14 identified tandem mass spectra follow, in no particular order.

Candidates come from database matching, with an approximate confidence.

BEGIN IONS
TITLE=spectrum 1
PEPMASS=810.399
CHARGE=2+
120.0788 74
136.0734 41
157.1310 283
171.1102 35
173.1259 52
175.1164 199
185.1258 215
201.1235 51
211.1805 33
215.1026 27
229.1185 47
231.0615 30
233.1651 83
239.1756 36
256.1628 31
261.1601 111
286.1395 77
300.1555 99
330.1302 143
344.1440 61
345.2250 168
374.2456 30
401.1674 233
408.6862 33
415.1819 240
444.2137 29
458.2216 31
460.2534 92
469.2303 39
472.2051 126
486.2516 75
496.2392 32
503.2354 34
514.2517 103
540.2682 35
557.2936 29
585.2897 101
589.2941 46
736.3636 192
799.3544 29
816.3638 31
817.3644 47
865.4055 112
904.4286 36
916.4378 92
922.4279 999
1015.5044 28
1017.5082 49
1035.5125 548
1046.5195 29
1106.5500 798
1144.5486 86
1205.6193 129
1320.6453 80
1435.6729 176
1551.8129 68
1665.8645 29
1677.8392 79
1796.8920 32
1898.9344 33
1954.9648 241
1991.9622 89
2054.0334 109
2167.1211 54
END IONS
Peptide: AIDDVALGEFEDAVR - almost certain
Molecular formula: C70H110N18O26
Taxon: Streptomyces rimosus
Order taken from the database: A1-I2, A13-V14
Matched peaks: 120.0788 is immonium F | 175.1164 is y1 | 185.1258 is b2 | 201.1235 is int(ID-CO) | 215.1026 is int(DV) | 229.1185 is int(ID) | 231.0615 is int(DD) | 286.1395 is int(DVA) | 300.1555 is b3 | 330.1302 is int(DDV) | 344.1440 is int(IDD) | 345.2250 is y3 | 401.1674 is int(DDVA) | 415.1819 is b4 | 460.2534 is y4 | 496.2392 is b5-H2O | 514.2517 is b5 | 557.2936 is a6 | 585.2897 is b6 | 589.2941 is y5 | 736.3636 is y6 | 865.4055 is y7 | 922.4279 is y8 | 1017.5082 is y9-H2O | 1035.5125 is y9 | 1106.5500 is y10 | 1205.6193 is y11 | 1320.6453 is y12 | 1435.6729 is y13

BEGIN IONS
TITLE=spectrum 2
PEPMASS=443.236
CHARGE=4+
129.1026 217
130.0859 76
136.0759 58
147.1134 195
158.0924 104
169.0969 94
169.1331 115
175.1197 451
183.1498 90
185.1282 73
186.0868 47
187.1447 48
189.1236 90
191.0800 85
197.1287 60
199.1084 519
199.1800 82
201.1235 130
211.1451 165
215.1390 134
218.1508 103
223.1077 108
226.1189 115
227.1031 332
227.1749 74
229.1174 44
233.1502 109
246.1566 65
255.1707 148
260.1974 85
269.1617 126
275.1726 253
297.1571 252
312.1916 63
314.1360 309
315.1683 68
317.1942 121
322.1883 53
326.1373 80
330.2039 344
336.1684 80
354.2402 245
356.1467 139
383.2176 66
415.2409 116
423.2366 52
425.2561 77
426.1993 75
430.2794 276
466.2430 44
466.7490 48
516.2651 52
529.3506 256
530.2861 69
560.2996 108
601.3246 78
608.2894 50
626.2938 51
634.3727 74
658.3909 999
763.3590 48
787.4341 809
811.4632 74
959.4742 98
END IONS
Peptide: HPYLDHPVPLAFAHR - highly likely
Molecular formula: C84H120N24O19
Taxon: Streptomyces rimosus
Order taken from the database: H1-D5, P7-V8, P9-L10, A13-H14
Matched peaks: 136.0759 is immonium Y | 158.0924 is y1-NH3 | 175.1197 is y1 | 383.2176 is y3 | 530.2861 is y4 | 601.3246 is y5 | 608.2894 is b5-H2O | 626.2938 is b5 | 763.3590 is b6 | 811.4632 is y7 | 959.4742 is b8

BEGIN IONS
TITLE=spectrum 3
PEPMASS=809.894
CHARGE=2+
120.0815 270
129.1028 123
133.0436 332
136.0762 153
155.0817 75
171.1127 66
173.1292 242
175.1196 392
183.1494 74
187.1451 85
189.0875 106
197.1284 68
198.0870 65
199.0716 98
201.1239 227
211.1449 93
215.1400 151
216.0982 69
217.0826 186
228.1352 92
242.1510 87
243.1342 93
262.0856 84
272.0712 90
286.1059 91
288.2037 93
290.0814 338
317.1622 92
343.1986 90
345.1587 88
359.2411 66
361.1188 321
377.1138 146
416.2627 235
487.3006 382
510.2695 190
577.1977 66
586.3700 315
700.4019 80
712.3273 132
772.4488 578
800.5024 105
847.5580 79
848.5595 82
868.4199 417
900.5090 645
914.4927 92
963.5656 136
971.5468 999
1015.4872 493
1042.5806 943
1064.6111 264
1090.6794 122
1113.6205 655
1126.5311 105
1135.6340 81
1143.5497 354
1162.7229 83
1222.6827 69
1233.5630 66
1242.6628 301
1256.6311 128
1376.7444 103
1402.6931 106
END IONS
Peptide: GGTFLQFGVSDYATR - almost certain
Molecular formula: C73H107N19O23
Taxon: Streptomyces rimosus
Order taken from the database: G1-T3, G8-V9, S10-D11, Y12-T14
Matched peaks: 120.0815 is immonium F | 136.0762 is immonium Y | 175.1196 is y1 | 198.0870 is b3-H2O | 216.0982 is b3 | 345.1587 is b4-H2O | 510.2695 is y4 | 712.3273 is y6 | 868.4199 is y8 | 1015.4872 is y9 | 1143.5497 is y10 | 1256.6311 is y11

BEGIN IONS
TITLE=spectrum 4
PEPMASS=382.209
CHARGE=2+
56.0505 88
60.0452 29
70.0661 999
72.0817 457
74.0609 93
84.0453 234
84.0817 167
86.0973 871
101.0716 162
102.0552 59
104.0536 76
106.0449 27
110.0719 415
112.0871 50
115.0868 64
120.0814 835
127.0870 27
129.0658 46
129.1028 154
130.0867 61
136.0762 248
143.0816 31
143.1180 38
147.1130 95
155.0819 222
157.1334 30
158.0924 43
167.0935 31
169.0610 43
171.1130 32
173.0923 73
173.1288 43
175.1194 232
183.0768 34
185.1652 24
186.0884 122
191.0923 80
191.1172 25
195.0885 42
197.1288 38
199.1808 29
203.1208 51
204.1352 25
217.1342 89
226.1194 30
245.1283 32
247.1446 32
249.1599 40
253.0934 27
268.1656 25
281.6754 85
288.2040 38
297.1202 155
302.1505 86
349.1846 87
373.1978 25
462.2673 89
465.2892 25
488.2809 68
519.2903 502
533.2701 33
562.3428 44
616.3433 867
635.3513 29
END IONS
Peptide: FPGISSR - highly likely
Molecular formula: C34H54N10O10
Taxon: Streptomyces rimosus
Order taken from the database: none
Matched peaks: 60.0452 is immonium S | 70.0661 is immonium P | 86.0973 is immonium L/I | 112.0871 is immonium R-NH3 | 120.0814 is immonium F | 127.0870 is int(PG-CO) | 143.1180 is int(GI-CO) | 155.0819 is int(PG) | 158.0924 is y1-NH3 | 171.1130 is int(GI) | 175.1194 is y1 | 217.1342 is a2 | 245.1283 is b2 | 268.1656 is int(PGI) | 302.1505 is b3 | 349.1846 is y3 | 462.2673 is y4 | 519.2903 is y5 | 616.3433 is y6

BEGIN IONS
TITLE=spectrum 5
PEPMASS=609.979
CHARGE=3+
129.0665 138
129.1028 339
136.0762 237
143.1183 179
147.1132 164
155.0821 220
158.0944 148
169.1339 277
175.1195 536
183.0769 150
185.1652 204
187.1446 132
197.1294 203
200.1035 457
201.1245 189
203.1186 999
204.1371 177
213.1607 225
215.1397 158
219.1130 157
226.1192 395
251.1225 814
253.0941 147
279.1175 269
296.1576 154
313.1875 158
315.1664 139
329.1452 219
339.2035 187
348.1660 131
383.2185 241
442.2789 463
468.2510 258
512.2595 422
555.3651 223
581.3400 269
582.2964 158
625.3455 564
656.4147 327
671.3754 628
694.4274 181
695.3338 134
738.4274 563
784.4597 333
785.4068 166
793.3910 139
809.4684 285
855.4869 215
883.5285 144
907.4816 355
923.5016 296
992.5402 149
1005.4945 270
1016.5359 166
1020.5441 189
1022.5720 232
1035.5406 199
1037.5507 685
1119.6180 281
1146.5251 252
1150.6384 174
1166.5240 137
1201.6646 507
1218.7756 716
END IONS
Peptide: FMAQEAINNALIEHAR - almost certain
Molecular formula: C79H126N24O24S
Taxon: Streptomyces rimosus
Order taken from the database: F1-M2, A3-A6, H14-A15
Matched peaks: 158.0944 is y1-NH3 | 175.1195 is y1 | 251.1225 is a2 | 279.1175 is b2 | 329.1452 is int(AQE) | 383.2185 is y3 | 512.2595 is y4 | 625.3455 is y5 | 738.4274 is y6 | 809.4684 is y7 | 923.5016 is y8 | 1037.5507 is y9 | 1150.6384 is y10

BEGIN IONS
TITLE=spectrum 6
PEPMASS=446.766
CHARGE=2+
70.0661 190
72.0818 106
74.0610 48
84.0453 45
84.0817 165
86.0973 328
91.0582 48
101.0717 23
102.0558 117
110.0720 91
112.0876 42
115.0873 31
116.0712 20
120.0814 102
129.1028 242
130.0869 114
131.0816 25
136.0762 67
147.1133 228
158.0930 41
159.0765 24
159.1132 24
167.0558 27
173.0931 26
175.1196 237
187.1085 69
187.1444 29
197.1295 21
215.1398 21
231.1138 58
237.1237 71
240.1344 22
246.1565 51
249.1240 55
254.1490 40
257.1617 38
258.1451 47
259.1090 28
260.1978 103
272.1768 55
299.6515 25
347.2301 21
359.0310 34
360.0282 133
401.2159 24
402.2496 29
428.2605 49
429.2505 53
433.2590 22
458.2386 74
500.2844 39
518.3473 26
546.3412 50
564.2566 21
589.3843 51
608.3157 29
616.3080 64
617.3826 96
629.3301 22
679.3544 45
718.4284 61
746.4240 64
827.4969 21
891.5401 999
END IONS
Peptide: RLYLAEK - highly likely
Molecular formula: C41H69N11O11
Order taken from the database: R1-Y3
Matched peaks: 84.0453 is immonium E-H2O | 84.0817 is immonium K-NH3 | 86.0973 is immonium L/I | 102.0558 is immonium E | 112.0876 is immonium R-NH3 | 129.1028 is y1-H2O | 130.0869 is y1-NH3 | 136.0762 is immonium Y | 147.1133 is y1 | 258.1451 is y2-H2O | 433.2590 is b3 | 518.3473 is a4 | 546.3412 is b4 | 589.3843 is a5 | 617.3826 is b5 | 718.4284 is y6-H2O | 746.4240 is b6

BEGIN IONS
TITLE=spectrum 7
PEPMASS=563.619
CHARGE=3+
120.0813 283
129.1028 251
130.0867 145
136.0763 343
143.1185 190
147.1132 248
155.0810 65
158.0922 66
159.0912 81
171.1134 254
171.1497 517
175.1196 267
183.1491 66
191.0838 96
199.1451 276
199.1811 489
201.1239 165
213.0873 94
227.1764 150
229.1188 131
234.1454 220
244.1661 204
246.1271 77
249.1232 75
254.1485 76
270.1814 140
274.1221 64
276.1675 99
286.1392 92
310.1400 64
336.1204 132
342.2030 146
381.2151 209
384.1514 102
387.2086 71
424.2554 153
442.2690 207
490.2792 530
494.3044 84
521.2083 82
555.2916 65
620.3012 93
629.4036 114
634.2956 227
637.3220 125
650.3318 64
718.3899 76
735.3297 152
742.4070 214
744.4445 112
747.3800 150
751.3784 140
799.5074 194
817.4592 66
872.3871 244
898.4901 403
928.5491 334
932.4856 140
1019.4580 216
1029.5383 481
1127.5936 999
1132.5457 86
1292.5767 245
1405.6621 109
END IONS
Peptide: VALLC[Carbamidomethyl]LFHDSQETR - almost certain
Molecular formula: C73H117N21O23S
Taxon: Streptomyces rimosus
Order taken from the database: V1-A2, S10-E12
Matched peaks: 120.0813 is immonium F | 143.1185 is a2 | 158.0922 is y1-NH3 | 171.1134 is b2 | 175.1196 is y1 | 276.1675 is y2 | 620.3012 is y5 | 735.3297 is y6 | 817.4592 is b7 | 872.3871 is y7 | 1019.4580 is y8 | 1132.5457 is y9 | 1292.5767 is y10 | 1405.6621 is y11

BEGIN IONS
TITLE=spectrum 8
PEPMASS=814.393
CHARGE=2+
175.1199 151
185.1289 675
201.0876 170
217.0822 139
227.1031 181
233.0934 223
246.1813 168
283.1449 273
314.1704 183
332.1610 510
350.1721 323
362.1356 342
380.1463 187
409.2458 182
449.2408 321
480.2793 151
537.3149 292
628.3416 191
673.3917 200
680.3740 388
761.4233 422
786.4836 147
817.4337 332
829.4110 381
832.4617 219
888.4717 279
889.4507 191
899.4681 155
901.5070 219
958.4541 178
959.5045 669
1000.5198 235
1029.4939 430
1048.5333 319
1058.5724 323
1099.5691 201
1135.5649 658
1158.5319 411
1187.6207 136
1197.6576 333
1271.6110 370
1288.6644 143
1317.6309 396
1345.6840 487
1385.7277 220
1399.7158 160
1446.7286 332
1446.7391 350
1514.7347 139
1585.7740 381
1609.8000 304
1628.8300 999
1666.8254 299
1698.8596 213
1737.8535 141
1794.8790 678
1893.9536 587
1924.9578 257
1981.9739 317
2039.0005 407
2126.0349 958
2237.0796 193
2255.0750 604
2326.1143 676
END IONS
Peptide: YSELSTDAPLADAFK - highly likely
Molecular formula: C73H110N16O26
Taxon: Streptomyces rimosus
Order taken from the database: Y1-E3, T6-D7, P9-K15
Matched peaks: 233.0934 is b2-H2O | 362.1356 is b3-H2O | 380.1463 is b3 | 761.4233 is y7 | 832.4617 is y8 | 1048.5333 is y10 | 1135.5649 is y11

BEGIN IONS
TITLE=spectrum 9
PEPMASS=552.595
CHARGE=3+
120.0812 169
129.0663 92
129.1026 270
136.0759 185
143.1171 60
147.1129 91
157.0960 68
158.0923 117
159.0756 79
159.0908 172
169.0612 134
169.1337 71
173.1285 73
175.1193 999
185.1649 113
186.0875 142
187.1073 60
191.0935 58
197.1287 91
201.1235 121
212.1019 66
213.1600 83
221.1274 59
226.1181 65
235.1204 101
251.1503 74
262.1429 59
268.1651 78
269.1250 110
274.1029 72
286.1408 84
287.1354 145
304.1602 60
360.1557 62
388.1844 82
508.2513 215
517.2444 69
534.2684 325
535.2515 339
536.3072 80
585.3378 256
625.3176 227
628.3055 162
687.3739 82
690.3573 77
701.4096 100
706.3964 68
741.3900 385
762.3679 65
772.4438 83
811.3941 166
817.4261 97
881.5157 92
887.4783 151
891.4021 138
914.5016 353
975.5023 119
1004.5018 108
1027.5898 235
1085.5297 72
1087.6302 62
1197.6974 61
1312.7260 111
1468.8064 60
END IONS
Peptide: TGDAQGMALWAGQGHR - highly likely
Molecular formula: C69H106N24O22S
Taxon: Streptomyces rimosus
Order taken from the database: T1-G2, A4-L9, A11-H15
Matched peaks: 158.0923 is y1-NH3 | 159.0756 is b2 | 159.0908 is immonium W | 175.1193 is y1 | 269.1250 is y5-NH3++ | 274.1029 is b3 | 625.3176 is y6 | 811.3941 is y7

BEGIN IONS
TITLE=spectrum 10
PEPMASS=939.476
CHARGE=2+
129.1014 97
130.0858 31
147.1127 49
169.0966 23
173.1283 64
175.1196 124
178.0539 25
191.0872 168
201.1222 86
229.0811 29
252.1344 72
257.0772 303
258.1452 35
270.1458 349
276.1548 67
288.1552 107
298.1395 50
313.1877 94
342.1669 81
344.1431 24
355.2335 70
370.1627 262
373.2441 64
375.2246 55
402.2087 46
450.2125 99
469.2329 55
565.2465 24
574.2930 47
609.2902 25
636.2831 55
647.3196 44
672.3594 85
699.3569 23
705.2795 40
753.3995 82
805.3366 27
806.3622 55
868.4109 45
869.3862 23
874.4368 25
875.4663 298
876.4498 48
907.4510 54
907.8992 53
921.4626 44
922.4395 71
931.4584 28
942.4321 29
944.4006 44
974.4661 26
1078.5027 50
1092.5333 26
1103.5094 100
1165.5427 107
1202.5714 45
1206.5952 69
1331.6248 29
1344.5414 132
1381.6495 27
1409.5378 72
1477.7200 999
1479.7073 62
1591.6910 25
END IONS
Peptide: ISSIPSKSYENPAEVEK - almost certain
Molecular formula: C82H132N20O30
Taxon: Streptomyces rimosus
Order taken from the database: I1-S2, P5-S6, Y9-N11, P12-E14
Matched peaks: 129.1014 is y1-H2O | 130.0858 is y1-NH3 | 147.1127 is y1 | 173.1283 is a2 | 201.1222 is b2 | 258.1452 is y2-H2O | 270.1458 is b3-H2O | 276.1548 is y2 | 288.1552 is b3 | 298.1395 is int(PAE) | 313.1877 is int(PSK) | 375.2246 is y3 | 647.3196 is y11++ | 672.3594 is y6 | 874.4368 is y16-NH3++ | 1078.5027 is y9 | 1165.5427 is y10 | 1206.5952 is b11 | 1477.7200 is y13

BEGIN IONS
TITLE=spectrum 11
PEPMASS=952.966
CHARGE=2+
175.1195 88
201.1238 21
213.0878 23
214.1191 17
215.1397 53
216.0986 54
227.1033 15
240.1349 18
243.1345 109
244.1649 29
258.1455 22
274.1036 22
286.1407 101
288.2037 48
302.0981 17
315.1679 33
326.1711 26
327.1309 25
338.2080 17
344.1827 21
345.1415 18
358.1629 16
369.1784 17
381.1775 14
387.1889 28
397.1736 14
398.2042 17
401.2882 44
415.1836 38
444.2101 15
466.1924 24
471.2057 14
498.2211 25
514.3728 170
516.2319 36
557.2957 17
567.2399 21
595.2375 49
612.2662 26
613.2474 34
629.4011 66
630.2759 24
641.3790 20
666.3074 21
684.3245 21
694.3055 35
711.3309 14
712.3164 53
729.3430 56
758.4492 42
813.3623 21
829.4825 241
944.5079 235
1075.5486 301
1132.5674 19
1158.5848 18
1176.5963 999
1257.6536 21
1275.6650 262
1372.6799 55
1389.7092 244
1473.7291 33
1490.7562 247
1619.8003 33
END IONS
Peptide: GDLETNVTMDAEDLLLR - almost certain
Molecular formula: C79H133N21O31S
Taxon: Streptomyces rimosus
Order taken from the database: G1-L3
Matched peaks: 175.1195 is y1 | 201.1238 is int(VT) | 214.1191 is int(NV) | 215.1397 is int(LE-CO) | 216.0986 is int(TN) | 243.1345 is int(LE) | 258.1455 is a3 | 286.1407 is b3 | 288.2037 is y2 | 315.1679 is int(TNV) | 326.1711 is int(LET-H2O) | 327.1309 is int(ETN-H2O) | 344.1827 is int(LET) | 345.1415 is int(ETN) | 358.1629 is int(DLE) | 387.1889 is a4 | 397.1736 is b4-H2O | 401.2882 is y3 | 415.1836 is b4 | 444.2101 is int(ETNV) | 498.2211 is b5-H2O | 514.3728 is y4 | 516.2319 is b5 | 612.2662 is b6-H2O | 613.2474 is b6-NH3 | 629.4011 is y5 | 630.2759 is b6 | 711.3309 is b7-H2O | 712.3164 is b7-NH3 | 729.3430 is b7 | 758.4492 is y6 | 813.3623 is b8-NH3 | 829.4825 is y7 | 944.5079 is y8 | 1075.5486 is y9 | 1158.5848 is y10-H2O | 1176.5963 is y10 | 1257.6536 is y11-H2O | 1275.6650 is y11 | 1372.6799 is y12-NH3 | 1389.7092 is y12 | 1473.7291 is y13-NH3 | 1490.7562 is y13 | 1619.8003 is y14

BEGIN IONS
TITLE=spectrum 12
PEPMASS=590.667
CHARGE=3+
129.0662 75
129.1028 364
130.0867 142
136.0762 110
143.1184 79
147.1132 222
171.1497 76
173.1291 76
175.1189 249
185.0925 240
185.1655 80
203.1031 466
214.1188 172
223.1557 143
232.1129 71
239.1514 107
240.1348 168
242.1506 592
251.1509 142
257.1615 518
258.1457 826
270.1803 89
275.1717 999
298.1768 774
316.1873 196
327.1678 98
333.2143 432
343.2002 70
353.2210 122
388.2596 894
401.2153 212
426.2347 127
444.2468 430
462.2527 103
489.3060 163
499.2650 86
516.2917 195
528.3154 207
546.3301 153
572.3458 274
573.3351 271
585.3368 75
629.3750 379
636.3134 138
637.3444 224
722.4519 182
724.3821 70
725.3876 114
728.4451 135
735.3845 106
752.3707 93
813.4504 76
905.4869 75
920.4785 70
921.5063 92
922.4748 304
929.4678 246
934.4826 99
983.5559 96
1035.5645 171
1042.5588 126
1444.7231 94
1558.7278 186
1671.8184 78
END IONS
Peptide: KLSQQTQDLVLQGVGR - highly likely
Molecular formula: C75H132N24O25
Taxon: Streptomyces rimosus
Order taken from the database: K1-Q5, T6-D8, Q12-G15
Matched peaks: 175.1189 is y1 | 499.2650 is y5-NH3 | 516.2917 is y5 | 585.3368 is b5 | 629.3750 is y6 | 728.4451 is y7 | 929.4678 is b8 | 1042.5588 is b9

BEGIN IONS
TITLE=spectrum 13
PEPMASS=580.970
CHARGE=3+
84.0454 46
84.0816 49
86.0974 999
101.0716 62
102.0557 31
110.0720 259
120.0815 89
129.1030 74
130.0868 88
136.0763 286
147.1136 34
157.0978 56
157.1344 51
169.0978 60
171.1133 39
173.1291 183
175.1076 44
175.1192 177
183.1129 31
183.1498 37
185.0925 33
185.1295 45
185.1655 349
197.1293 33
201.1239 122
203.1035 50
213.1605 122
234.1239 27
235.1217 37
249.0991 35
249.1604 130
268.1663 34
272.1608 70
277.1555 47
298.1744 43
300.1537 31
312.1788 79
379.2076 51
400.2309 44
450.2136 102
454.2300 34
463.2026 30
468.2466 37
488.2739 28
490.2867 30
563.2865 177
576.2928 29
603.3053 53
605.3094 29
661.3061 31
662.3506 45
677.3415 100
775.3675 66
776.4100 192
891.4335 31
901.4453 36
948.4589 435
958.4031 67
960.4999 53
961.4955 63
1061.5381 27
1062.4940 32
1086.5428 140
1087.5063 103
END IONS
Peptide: IYIQHPTLGDDELAR - highly likely
Molecular formula: C77H121N21O25
Taxon: Streptomyces rimosus
Order taken from the database: I1-Y2, I3-H5, P6-L8, G9-D10, E12-A14
Matched peaks: 84.0454 is immonium E-H2O | 86.0974 is immonium L/I | 101.0716 is immonium Q | 102.0557 is immonium E | 110.0720 is immonium H | 136.0763 is immonium Y | 175.1192 is y1 | 249.1604 is a2 | 272.1608 is int(TLG) | 277.1555 is b2 | 379.2076 is int(IQH) | 488.2739 is y4 | 603.3053 is y5 | 775.3675 is y7 | 1086.5428 is y10

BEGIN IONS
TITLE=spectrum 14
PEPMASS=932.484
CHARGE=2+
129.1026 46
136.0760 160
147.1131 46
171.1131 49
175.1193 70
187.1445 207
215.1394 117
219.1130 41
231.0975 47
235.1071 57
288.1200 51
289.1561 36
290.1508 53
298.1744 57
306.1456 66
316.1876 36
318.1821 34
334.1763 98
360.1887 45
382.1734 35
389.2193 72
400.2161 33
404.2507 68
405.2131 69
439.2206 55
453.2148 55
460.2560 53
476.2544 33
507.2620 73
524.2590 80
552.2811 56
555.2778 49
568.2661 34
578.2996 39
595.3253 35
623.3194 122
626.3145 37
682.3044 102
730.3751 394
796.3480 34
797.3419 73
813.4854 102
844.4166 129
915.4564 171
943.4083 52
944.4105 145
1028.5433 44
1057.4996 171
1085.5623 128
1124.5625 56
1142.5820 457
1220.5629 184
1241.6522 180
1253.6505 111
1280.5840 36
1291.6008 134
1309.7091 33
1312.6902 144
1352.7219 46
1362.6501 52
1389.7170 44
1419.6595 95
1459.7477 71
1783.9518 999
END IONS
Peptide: VAYAFAVGGLANPNDGSLK - almost certain
Molecular formula: C84H130N22O26
Taxon: Streptomyces rimosus
Order taken from the database: V1-A2, P13-D15, G16-L18
Matched peaks: 129.1026 is y1-H2O | 136.0760 is immonium Y | 147.1131 is y1 | 171.1131 is b2 | 290.1508 is int(AFA) | 306.1456 is int(AYA) | 318.1821 is int(FAV) | 334.1763 is b3 | 389.2193 is int(AFAV) | 404.2507 is y4 | 405.2131 is b4 | 453.2148 is int(AYAF) | 552.2811 is b5 | 595.3253 is a6 | 623.3194 is b6 | 730.3751 is y7 | 844.4166 is y8 | 915.4564 is y9 | 1028.5433 is y10 | 1085.5623 is y11 | 1124.5625 is y12-H2O | 1142.5820 is y12 | 1241.6522 is y13 | 1312.6902 is y14 | 1459.7477 is y15

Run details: Material from Streptomyces rimosus subsp. rimosus was analysed. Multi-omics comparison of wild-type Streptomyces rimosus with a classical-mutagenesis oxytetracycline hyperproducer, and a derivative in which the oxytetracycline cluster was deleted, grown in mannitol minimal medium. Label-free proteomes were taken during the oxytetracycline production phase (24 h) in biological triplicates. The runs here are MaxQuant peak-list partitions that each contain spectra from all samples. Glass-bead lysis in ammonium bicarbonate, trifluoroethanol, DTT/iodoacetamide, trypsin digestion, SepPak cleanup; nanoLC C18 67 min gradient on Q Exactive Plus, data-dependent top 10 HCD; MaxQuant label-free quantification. The protease used was trypsin. Processing: isotope clusters collapsed and converted to charge 1; other peaks left as measured.